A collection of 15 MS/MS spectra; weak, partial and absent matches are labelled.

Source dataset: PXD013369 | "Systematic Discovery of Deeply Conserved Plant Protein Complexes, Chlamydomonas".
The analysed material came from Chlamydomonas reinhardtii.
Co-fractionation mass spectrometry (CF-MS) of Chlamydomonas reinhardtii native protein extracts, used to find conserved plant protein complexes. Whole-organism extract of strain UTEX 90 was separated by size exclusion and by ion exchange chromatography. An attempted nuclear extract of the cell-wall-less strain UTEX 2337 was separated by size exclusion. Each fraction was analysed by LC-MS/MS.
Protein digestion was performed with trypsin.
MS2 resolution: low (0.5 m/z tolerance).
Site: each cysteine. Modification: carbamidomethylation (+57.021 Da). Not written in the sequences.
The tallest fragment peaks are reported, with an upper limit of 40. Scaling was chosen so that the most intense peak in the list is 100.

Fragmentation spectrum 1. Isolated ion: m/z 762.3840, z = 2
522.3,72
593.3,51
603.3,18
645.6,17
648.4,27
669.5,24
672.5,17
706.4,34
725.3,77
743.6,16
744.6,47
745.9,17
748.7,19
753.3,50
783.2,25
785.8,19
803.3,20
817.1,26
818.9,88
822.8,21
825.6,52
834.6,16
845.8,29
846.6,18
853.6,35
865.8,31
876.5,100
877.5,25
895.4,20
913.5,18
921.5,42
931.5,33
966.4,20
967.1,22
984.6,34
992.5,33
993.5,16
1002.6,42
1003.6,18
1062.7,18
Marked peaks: y10^2 645.6; b5 648.4; precursor-18^2 753.3; y7 876.5; y7 isotope 877.5; y8 1062.7
Best candidate: AYINWPYLQEAR 0.30
Measured neutral mass: 1522.753 Da

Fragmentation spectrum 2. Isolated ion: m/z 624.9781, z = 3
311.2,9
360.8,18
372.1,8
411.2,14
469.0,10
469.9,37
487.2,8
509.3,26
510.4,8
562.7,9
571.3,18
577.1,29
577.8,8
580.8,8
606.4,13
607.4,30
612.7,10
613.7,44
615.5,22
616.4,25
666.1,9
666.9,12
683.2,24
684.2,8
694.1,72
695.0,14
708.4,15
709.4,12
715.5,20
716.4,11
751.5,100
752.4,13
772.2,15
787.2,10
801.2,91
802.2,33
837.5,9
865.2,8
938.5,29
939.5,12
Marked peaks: y5^2 311.2; b4 372.1; b5 487.2; y15^3 577.1; y10^2 580.8; y12^2 694.1; y13^2 751.5; y14^2 801.2; y15^2 865.2
Best candidate: GSQVDPENGDRPFVLSR 0.90
Mods: none; Formula: C79H125N25O28; Calculated monoisotopic mass: 1871.9126 Da; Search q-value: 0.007; Measured neutral mass: 1871.912 Da

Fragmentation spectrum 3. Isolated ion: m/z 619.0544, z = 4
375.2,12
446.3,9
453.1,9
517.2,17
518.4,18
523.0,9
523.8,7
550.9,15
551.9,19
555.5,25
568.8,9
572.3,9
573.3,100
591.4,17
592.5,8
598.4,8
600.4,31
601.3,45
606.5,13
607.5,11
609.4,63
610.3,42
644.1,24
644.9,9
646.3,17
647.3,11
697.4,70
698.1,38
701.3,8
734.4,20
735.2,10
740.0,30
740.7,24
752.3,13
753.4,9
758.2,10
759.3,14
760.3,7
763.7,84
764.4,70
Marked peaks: y10^2 523.0; b6-17 598.4; y20^3 697.4; y21^3 740.0; y6 758.2
Best candidate: ALAQCASNLSIKGDAGASDMLSHR 0.25
Measured neutral mass: 2472.188 Da

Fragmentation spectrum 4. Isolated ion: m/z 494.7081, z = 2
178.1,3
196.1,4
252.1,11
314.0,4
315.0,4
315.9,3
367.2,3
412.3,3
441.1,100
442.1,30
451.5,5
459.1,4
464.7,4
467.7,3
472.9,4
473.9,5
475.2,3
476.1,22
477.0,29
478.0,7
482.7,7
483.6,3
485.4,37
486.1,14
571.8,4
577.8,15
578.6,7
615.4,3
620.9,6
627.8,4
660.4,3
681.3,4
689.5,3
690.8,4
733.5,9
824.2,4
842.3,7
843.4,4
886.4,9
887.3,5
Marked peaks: no assignments
Best candidate: unassigned
Measured neutral mass: 987.402 Da

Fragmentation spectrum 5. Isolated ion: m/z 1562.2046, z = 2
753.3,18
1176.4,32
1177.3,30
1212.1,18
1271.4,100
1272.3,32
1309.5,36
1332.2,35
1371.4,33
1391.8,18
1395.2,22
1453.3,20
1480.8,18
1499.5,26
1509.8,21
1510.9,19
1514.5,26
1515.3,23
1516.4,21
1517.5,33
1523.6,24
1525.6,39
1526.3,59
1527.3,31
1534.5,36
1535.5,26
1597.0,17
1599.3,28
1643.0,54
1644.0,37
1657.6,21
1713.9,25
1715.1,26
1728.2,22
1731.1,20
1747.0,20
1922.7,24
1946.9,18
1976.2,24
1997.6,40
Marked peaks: no assignments
Best candidate: unidentified
Measured neutral mass: 3122.395 Da

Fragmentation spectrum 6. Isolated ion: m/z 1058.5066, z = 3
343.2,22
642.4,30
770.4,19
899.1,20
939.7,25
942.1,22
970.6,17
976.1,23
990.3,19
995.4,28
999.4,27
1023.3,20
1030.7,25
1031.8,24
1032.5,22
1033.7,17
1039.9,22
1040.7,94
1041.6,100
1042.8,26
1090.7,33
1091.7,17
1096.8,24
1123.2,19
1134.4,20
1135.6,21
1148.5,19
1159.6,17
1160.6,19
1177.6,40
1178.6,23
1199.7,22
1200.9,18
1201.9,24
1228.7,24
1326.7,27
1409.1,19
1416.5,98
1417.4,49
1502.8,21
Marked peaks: y3 343.2; y6 642.4; y7 770.4; y9 970.6; y19-18^2 990.3; y19^2 999.4; b9 1090.7; b9 isotope 1091.7; y21^2 1135.6; b10-18 1159.6; b10-17 1160.6; b10 1177.6; b10 isotope 1178.6; b26^2 1416.5; b13 1502.8
Best candidate: LDGVQDFEWSPVEPVLAAYSAEQGNQPAR 0.90
Mods: none; Formula: C141H209N37O47; Calculated monoisotopic mass: 3172.5102 Da; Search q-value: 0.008; Measured neutral mass: 3172.498 Da

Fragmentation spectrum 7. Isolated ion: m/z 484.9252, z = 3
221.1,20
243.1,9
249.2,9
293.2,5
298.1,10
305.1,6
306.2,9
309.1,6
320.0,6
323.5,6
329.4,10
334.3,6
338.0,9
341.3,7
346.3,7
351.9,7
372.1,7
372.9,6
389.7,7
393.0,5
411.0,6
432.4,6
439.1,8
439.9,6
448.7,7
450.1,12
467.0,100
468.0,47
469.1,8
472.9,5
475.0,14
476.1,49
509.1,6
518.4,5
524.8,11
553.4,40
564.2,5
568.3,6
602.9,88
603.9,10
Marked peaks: no assignments
Best candidate: unassigned
Measured neutral mass: 1451.754 Da

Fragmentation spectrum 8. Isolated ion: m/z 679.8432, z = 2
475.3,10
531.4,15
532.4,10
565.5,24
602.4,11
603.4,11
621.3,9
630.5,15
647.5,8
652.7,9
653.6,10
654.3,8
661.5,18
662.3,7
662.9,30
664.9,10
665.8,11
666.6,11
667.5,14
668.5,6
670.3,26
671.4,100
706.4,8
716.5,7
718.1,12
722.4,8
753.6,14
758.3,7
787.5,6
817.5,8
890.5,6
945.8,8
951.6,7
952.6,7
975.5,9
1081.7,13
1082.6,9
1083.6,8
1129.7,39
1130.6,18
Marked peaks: y11^2 565.5; b8-18 722.4; y8 890.5; b10-17 951.6; y11 1129.7; y11 isotope 1130.6
Best candidate: TKPAAGVDDLDEK 0.45
Measured neutral mass: 1357.672 Da

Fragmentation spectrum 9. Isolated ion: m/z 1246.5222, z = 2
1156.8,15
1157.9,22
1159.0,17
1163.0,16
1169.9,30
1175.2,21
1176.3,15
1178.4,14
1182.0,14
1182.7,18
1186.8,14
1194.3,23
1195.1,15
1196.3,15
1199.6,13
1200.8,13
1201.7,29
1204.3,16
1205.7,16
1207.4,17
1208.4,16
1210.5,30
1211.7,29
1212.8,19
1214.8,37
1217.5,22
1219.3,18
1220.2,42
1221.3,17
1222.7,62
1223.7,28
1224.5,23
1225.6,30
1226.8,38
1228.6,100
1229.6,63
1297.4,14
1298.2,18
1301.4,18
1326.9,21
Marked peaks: no assignments
Best candidate: unknown
Measured neutral mass: 2491.030 Da

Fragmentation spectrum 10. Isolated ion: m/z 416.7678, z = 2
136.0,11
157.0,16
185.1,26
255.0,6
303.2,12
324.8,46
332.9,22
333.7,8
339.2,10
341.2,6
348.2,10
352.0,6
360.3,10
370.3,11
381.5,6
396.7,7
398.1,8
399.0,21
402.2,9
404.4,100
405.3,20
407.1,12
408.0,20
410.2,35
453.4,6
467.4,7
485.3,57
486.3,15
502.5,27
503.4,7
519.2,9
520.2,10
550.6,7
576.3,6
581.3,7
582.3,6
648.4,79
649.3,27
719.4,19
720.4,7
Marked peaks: imm. Y 136.0; a2 157.0; b2 185.1; y5^2 324.8; b3 348.2; y6^2 360.3; y3-18 370.3; precursor-18^2 408.0; y4 485.3; y4 isotope 486.3; y5 648.4; y5 isotope 649.3; y6 719.4; y6 isotope 720.4
Best candidate: LAYPIKK 0.60
Measured neutral mass: 831.521 Da

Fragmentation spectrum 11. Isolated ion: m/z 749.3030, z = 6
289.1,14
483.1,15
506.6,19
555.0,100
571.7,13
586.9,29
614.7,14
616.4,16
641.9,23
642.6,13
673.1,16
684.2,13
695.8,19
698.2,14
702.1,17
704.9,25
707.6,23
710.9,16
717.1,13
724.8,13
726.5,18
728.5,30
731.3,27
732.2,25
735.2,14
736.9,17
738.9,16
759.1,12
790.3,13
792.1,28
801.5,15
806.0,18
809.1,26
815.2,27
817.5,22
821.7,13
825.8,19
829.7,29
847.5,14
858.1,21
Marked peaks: no assignments
Best candidate: no reliable match
Measured neutral mass: 4489.774 Da

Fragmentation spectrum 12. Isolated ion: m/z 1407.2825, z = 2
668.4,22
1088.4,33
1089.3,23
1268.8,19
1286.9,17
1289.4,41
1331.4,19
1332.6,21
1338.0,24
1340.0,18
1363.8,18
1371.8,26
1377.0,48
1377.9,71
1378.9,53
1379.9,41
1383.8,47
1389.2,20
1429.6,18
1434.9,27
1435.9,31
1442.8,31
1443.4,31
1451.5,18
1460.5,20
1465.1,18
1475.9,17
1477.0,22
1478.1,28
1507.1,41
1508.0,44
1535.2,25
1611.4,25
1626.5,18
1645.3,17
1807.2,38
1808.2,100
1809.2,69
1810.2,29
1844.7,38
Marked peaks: no assignments
Best candidate: no reliable match
Measured neutral mass: 2812.550 Da

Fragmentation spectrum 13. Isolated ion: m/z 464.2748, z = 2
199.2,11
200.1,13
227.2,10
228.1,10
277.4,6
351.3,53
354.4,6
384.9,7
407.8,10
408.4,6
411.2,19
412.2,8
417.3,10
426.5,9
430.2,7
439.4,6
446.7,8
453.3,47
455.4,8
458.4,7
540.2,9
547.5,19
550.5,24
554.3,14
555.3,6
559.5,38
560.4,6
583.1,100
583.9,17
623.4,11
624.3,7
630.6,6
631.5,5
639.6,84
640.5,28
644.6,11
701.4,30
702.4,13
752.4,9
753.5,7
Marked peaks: a2 199.2; b2 227.2; y5^2 351.3; y6^2 407.8; y3 417.3; precursor-18^2 455.4; y4 554.3; y4 isotope 555.3; y5 701.4; y5 isotope 702.4
Best candidate: LLFHLER 0.95
Mods: none; Formula: C44H70N12O10; Calculated monoisotopic mass: 926.5338 Da; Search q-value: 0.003; Measured neutral mass: 926.535 Da

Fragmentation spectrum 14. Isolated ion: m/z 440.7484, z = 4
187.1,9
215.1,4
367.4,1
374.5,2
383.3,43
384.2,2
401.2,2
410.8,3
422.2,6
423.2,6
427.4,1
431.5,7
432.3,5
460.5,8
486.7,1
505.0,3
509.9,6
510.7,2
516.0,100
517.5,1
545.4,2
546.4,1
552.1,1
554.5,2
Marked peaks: no assignments
Best candidate: not identified
Measured neutral mass: 1758.964 Da

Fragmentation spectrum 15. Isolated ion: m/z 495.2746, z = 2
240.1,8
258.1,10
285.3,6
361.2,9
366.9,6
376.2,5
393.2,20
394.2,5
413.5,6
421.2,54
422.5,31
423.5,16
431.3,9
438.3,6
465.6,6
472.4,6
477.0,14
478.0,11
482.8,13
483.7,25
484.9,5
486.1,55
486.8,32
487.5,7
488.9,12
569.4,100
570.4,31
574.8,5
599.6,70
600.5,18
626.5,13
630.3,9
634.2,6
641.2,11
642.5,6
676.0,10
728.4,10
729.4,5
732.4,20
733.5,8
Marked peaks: b3-18 240.1; b3 258.1; y5^2 285.3; y6^2 366.9; b4 421.2; y4 472.4; precursor-18^2 486.1; y5 569.4; y5 isotope 570.4; b7 728.4; b7 isotope 729.4; y6 732.4; y6 isotope 733.5
Best candidate: GSLYPPLSR 0.90
Mods: none; Formula: C45H72N12O13; Calculated monoisotopic mass: 988.5342 Da; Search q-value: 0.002; Measured neutral mass: 988.535 Da